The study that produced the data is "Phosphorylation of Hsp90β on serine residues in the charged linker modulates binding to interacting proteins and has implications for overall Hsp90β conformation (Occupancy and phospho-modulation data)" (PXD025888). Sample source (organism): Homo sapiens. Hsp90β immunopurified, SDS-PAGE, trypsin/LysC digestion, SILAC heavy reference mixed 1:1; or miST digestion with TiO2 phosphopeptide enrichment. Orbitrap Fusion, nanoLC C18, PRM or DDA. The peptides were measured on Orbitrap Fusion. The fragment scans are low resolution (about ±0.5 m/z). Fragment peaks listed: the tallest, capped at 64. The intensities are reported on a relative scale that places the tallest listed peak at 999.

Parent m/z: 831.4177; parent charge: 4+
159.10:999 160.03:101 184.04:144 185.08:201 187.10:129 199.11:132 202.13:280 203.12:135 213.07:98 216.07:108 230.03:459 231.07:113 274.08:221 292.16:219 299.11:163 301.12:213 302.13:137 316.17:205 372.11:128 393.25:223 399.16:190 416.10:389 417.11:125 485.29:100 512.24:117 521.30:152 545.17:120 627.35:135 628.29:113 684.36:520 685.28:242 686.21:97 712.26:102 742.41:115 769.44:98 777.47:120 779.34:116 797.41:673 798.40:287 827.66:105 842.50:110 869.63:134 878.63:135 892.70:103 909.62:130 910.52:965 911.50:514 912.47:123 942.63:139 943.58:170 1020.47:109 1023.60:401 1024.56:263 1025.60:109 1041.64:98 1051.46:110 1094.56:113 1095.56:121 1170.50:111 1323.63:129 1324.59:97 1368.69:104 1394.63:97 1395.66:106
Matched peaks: 159.10 -> Imm-W, 202.13 -> a2, 213.07 -> b2-NH3, 230.03 -> b2, 292.16 -> y2, 393.25 -> y3, 399.16 -> b3-NH3 or y6^2, 416.10 -> b3, 417.11 -> b3+i, 521.30 -> y4, 545.17 -> b4, 684.36 -> y5, 685.28 -> y5+i, 797.41 -> y6, 798.40 -> y6+i, 869.63 -> y15^2, 910.52 -> y7, 911.50 -> y7+i, 1023.60 -> y8, 1024.56 -> y8+i, 1094.56 -> y9, 1323.63 -> y11, 1324.59 -> y11+i, 1394.63 -> y12, 1395.66 -> y12+i
Best candidate: NDWETTIENFHVVETLADNAIIIYQTHK(+8.01) - confident, 99%
Modified residues: a heavy SILAC label on K28
Precursor mass error: +0.6 ppm
Protein match: Ceramide transfer protein (CERT1, Q9Y5P4)
Protein positions: 469-496
Protein's organism: Homo sapiens
Measured neutral mass: 3321.642 Da
Order not shown by the fragments: N1-D2, T5-V13, E14-L16, D18-N19, H27-K28